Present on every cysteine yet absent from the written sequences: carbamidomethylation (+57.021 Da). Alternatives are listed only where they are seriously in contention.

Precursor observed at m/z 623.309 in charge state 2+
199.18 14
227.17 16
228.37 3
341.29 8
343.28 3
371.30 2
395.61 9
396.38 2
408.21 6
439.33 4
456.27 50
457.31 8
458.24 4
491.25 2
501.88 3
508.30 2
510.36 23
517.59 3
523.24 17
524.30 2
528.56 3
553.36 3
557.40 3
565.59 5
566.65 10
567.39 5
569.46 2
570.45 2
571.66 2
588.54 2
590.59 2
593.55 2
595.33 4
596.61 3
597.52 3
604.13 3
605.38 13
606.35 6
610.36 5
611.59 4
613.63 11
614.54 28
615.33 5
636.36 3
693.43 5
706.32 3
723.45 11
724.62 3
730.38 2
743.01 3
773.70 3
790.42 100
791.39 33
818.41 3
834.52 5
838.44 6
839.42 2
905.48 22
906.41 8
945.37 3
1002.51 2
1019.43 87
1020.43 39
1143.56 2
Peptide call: IINDPGLDCTK
Estimated probability: 99%
Calculated mass: 1244.6071 Da; Matched intensity: 81%; Bonds covered: 8 of 10; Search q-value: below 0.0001; Order taken from the database: C9-K11
Fragment matches:
  408.21 y3
  523.24 y4
  636.36 y5
  693.43 y6
  790.42 y7
  395.61 y7++
  905.48 y8
  1019.43 y9
  510.36 y9++
  566.65 y10++
  227.17 b2
  341.29 b3
  456.27 b4
  553.36 b5
  610.36 b6
  723.45 b7
  838.44 b8
  1002.51 y9-NH3
  439.33 b4-NH3
  706.32 b7-NH3
  199.18 a2
  614.54 precursor-H2O++
  457.31 b4 iso1
  524.30 y4 iso1
  724.62 b7 iso1
  791.39 y7 iso1
  839.42 b8 iso1
  906.41 y8 iso1
  1020.43 y9 iso1

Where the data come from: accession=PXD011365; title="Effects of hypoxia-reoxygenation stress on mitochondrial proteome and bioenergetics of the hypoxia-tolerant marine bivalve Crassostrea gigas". The sample material stems from Magallana gigas. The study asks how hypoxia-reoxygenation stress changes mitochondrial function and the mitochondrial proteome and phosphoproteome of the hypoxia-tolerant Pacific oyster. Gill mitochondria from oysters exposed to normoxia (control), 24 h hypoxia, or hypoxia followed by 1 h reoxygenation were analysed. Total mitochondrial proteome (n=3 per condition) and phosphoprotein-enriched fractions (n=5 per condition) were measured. Conditions of this sample: material: gill mitochondria; extract: phosphoprotein-enriched mitochondrial proteins. Protein cleavage by trypsin. Fragments were measured at unit resolution, so match them within 0.5 m/z.